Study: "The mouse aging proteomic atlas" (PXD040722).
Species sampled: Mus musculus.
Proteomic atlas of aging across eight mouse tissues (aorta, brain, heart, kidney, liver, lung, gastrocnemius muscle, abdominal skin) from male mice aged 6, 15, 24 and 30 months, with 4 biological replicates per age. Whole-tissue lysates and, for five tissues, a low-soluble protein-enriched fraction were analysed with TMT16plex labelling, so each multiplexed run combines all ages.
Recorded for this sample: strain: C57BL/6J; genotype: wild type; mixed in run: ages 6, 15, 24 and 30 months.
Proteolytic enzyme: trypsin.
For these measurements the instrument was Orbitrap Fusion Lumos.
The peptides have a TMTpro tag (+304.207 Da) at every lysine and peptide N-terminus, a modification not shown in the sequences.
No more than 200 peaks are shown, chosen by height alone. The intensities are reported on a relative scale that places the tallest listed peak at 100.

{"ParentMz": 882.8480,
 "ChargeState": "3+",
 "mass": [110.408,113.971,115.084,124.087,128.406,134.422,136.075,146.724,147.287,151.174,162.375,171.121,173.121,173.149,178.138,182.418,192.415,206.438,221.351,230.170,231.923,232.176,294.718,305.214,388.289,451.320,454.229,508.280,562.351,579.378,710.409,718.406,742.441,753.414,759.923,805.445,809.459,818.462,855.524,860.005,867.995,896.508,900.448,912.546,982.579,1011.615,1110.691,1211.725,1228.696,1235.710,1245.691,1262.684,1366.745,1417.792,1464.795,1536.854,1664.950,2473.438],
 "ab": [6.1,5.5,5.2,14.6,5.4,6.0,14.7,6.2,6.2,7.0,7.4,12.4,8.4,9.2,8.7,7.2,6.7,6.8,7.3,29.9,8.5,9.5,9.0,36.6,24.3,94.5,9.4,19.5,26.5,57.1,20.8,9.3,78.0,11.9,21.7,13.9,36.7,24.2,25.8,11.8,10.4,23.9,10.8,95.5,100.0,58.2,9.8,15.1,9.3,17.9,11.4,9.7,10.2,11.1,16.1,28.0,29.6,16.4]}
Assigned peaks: nothing assigned
Peptide call: unassigned
Observed mass: 2645.522 Da